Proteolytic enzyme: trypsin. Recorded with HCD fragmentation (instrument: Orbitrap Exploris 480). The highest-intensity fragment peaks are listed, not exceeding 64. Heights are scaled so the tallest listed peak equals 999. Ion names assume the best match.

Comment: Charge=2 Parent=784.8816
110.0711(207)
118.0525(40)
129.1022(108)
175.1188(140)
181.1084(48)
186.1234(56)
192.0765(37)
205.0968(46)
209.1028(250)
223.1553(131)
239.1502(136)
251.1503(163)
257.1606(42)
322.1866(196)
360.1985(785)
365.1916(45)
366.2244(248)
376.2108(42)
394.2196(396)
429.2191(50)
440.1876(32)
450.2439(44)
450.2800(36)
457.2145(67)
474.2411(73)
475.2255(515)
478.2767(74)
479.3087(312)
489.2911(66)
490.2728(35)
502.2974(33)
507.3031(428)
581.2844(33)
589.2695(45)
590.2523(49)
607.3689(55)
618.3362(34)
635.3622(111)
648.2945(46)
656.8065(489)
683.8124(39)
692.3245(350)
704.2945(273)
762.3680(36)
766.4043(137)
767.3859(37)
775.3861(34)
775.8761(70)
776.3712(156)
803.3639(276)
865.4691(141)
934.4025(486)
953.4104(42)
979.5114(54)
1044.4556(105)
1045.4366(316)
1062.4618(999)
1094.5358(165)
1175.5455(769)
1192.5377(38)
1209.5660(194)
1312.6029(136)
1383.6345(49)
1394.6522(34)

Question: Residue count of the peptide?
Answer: It has 14 residues.

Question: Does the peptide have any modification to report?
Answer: Yes (deamidation on N11).

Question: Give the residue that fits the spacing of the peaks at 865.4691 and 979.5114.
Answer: Observed difference: 114.0423. Matching residue: asparagine (N). Residue mass: 114.0429.

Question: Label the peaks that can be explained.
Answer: 175.1188: y1 +R, 360.1985: y3 +GQ, 475.2255: y4 +N[Deamidated], 590.2523: y5 +D, 704.2945: y6 +N, 803.3639: y7 +V, 934.4025: y8 +M, 1062.4618: y9 +Q, 1175.5455: y10 +I, 1312.6029: y11 +H, 656.8065: y11++, 1383.6345: y12 +A, 692.3245: y12++, 186.1234: b2 +GK, 257.1606: b3 +A, 394.2196: b4 +H, 507.3031: b5 +I, 635.3622: b6 +Q, 766.4043: b7 +M, 865.4691: b8 +V, 979.5114: b9 +N, 1094.5358: b10 +D, 1209.5660: b11 +N[Deamidated], 1394.6522: b13 +GQ, 457.2145: y4-H2O, 1044.4556: y9-H2O, 1045.4366: y9-NH3, 648.2945: y11-NH3++, 683.8124: y12-NH3++, 239.1502: b3-H2O, 376.2108: b4-H2O, 489.2911: b5-H2O, 490.2728: b5-NH3, 618.3362: b6-NH3, 1192.5377: b11-NH3, 366.2244: a4, 479.3087: a5, 607.3689: a6, 775.8761: parent-H2O++, 776.3712: parent-NH3++, 181.1084: int(AH-CO), 209.1028: int(AH), 223.1553: int(HI-CO), 251.1503: int(HI), 322.1866: int(AHI), 450.2439: int(AHIQ), 450.2800: int(KAHI), 110.0711: imm(H)

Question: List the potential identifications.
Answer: GKAHIQMVNDN[Deamidated]GQR (confidence 99%)

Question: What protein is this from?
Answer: 11S globulin (DARMORV10_A10P02410.1, A0A817AT64, Brassica napus), residues 366 to 379 (other genes whose proteins hold it: 4).